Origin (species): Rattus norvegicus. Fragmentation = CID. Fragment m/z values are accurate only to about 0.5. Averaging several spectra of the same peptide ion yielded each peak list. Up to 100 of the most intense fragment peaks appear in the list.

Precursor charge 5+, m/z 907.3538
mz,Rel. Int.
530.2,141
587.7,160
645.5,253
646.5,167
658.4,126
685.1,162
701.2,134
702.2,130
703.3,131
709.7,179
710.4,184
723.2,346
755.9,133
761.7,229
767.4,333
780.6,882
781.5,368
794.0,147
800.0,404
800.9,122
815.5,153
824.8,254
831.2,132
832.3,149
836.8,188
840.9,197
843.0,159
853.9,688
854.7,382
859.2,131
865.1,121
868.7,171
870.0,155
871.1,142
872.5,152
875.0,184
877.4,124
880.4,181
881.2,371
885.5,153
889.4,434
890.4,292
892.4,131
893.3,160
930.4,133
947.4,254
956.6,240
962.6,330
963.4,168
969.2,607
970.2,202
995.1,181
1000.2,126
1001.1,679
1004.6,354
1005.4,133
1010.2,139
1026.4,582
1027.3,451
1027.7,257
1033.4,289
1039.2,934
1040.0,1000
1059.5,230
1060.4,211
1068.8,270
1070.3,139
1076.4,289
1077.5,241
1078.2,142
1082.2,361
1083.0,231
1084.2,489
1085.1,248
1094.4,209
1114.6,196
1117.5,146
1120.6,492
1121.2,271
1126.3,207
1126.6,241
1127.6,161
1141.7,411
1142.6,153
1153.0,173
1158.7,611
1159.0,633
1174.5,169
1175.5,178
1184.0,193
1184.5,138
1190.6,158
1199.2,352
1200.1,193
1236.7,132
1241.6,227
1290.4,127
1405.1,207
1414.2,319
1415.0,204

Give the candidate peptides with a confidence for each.
1. VKLDEDDDEDDEDDEDDEDDDDDDFDEEETEEKVPVKK, probability 99%

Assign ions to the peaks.
b11²⁺ = 645.5 | b13²⁺ = 767.4 | y13²⁺ = 780.6 | y20³⁺ = 800.0 | b7 = 815.5 | y14²⁺ = 853.9 | y22³⁺ = 881.2 | b15²⁺ = 889.4 | b8 = 930.4 | y8 = 956.6 | y24³⁺ = 962.6 | y16²⁺ = 969.2 | y25³⁺ = 1001.1 | b17²⁺ = 1004.6 | y26³⁺ = 1039.2 | b9 = 1059.5 | y27³⁺ = 1082.2 | y18²⁺ = 1084.2 | y28³⁺ = 1120.6 | b19²⁺ = 1126.6 | y19²⁺ = 1141.7 | y29³⁺ = 1159.0 | b10 = 1174.5 | b20²⁺ = 1184.0 | y20²⁺ = 1199.2 | b21²⁺ = 1241.6 | b24²⁺ = 1414.2

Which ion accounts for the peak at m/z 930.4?
m/z 930.4, ion b8, the first 8 residues (VKLDEDDD), charge 1+.

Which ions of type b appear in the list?
b7, b8, b9, b10, b11, b13, b15, b17, b19, b20, b21 and b24.

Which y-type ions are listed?
y8, y13, y14, y16, y18, y19, y20, y22, y24, y25, y26, y27, y28 and y29.

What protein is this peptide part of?
Nucleophosmin (Npm1, P13084), residues 156 to 193.